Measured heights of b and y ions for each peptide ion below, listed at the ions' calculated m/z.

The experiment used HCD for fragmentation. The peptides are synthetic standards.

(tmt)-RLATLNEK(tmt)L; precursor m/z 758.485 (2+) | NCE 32
386.271|710 b1
489.360|670 y2
499.355|120 b2
570.393|80 b3
618.402|110 y3
692.937|1000 b8++
732.445|200 y4
784.524|110 b5
845.529|130 y5
898.567|110 b6
946.577|150 y6
1017.614|190 y7
1027.610|300 b7
1130.698|480 y8

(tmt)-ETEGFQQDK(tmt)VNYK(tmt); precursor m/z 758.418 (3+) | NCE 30
359.213|160 b1
376.276|120 y1
460.260|40 b2
539.339|120 y2
555.358|1000 y5++
589.303|120 b3
612.871|80 y6++
646.325|40 b4
653.382|160 y3
676.901|80 y7++
740.930|80 y8++
761.401|160 b9++
793.393|80 b5
810.935|160 b10++
842.975|200 y10++
867.957|120 b11++
907.496|80 y11++
921.452|80 b6
949.488|80 b12++
958.020|240 y12++
1164.537|480 b8

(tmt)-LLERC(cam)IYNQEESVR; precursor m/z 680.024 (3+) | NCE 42
175.119|1000 y1
274.187|120 y2
343.254|400 b1
361.219|440 y3
371.245|250 b4++
451.260|150 b5++
456.338|370 b2
490.262|300 y4
507.802|170 b6++
585.381|310 b3
589.334|120 b7++
619.305|170 y5
646.355|320 b8++
710.384|250 b9++
727.346|70 y11++
741.482|50 b4
747.363|160 y6
774.906|200 b10++
839.427|90 b11++
848.410|30 y13++
861.406|230 y7
882.943|20 b12++
932.477|80 b13++
1024.469|210 y8
1137.553|90 y9
1291.703|20 b8
1297.584|60 y10

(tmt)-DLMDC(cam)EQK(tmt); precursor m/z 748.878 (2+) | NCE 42
345.197|1000 b1
376.276|250 y1
458.281|330 b2
504.334|140 y2
589.322|120 b3
633.377|50 y3
704.349|320 b4
793.408|100 y4
864.379|40 b5
908.435|40 y5
993.422|50 b6
1039.475|20 y6
1121.480|20 b7
1152.559|20 y7

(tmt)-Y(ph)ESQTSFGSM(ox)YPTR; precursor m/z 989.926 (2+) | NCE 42
175.119|1000 y1
276.167|70 y2
373.219|810 y3
473.200|810 b1
536.283|530 y4
602.242|570 b2
689.274|290 b3
817.333|460 b4
1005.413|80 b6
1152.481|40 b7
1209.503|120 b8

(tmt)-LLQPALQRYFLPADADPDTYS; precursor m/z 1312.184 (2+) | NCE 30
343.254|70 b1
456.338|90 b2
582.241|80 y5
584.397|210 b3
697.268|10 y6
730.435|20 b10++
752.487|20 b5
786.977|60 b11++
835.503|10 b12++
865.571|20 b6
871.022|20 b13++
928.535|400 b14++
964.054|30 b15++
993.629|10 b7
1021.567|1000 b16++
1051.422|80 y10
1070.094|10 b17++
1127.607|220 b18++
1149.731|10 b8
1164.505|20 y11
1178.131|70 b19++
1259.663|80 b20++
1459.862|30 b10
1572.946|90 b11
1856.063|10 b14

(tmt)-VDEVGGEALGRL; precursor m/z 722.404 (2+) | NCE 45
132.102|50 y1
288.203|90 y2
329.239|380 b1
345.224|190 y3
444.266|1000 b2
458.309|60 y4
529.346|210 y5
573.308|690 b3
656.857|10 b11++
658.388|20 y6
672.377|210 b4
715.410|20 y7
729.398|150 b5
772.431|80 y8
786.419|320 b6
871.500|100 y9
915.462|360 b7
986.499|140 b8
1000.542|140 y10
1099.583|20 b9
1115.569|60 y11
1156.605|60 b10

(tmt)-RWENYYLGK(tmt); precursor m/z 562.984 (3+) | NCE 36
193.639|30 b1++
351.200|160 b3++
376.276|590 y1
386.271|60 b1
408.222|240 b4++
433.297|1000 y2
489.753|310 b5++
546.381|670 y3
558.300|40 y7++
571.285|300 b6++
627.827|120 b7++
656.338|20 b8++
701.393|50 b3
709.445|280 y4
815.436|110 b4
872.508|70 y5
978.500|150 b5
986.551|40 y6
1141.563|110 b6
1254.647|30 b7
1311.668|40 b8

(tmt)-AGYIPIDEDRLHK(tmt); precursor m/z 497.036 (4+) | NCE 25
358.229|40 b2
376.276|20 y1
391.764|30 y4++
449.277|30 y5++
451.256|720 y9+++
488.951|10 y10+++
513.798|70 y6++
521.292|660 b3
571.312|500 y7++
627.854|250 y8++
634.376|460 b4
676.380|1000 y9++

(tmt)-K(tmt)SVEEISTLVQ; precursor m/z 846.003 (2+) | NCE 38
147.076|386 y1
246.145|211 y2
516.310|1000 b5++
572.853|702 b6++
587.428|88 b1
616.369|912 b7++
666.892|649 b8++
674.460|35 b2
723.434|123 b9++
773.529|53 b3
902.571|88 b4
1031.614|228 b5
1144.698|88 b6
1231.730|70 b7
1332.777|53 b8
1445.862|35 b9

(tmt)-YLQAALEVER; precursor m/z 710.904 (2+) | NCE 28
175.119|1000 y1
393.234|680 b1
403.230|660 y3
506.318|400 b2
532.273|100 y4
634.376|250 b3
645.357|180 y5
705.413|370 b4
776.450|400 b5
787.431|270 y7
889.534|350 b6
915.489|330 y8
1018.577|740 b7
1028.573|600 y9
1117.646|210 b8
1246.688|470 b9

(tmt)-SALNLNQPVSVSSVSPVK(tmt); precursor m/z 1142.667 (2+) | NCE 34
317.202|140 b1
376.276|740 y1
388.239|250 b2
501.323|340 b3
572.397|900 y3
615.366|550 b4
659.429|710 y4
728.450|330 b5
758.497|90 y5
842.493|490 b6
845.529|120 y6
932.561|490 y7
970.552|1000 b7
1031.630|130 y8
1118.662|320 y9
1166.673|230 b9
1253.705|110 b10
1314.783|800 y11
1439.806|70 b12
1442.842|90 y12
1556.885|130 y13

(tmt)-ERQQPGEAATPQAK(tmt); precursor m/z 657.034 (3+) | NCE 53
258.161|190 b2++
322.190|130 b3++
359.213|280 b1
376.276|650 y1
386.219|180 b4++
434.746|50 b5++
447.313|900 y2
463.256|330 b6++
515.314|390 b2
527.778|1000 b7++
563.296|220 b8++
575.371|350 y3
598.815|60 b9++
643.372|310 b3
672.424|370 y4
771.431|90 b4
773.472|30 y5
925.505|50 b6
1054.548|150 b7
1125.585|30 b8

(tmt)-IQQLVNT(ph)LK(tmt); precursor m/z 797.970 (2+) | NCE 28
343.254|550 b1
376.276|770 y1
471.313|270 b2
489.360|1000 y2
599.371|320 b3
712.456|370 b4
784.417|80 y4
811.524|320 b5
883.485|110 y5
925.567|210 b6
996.569|60 y6
1252.686|30 y8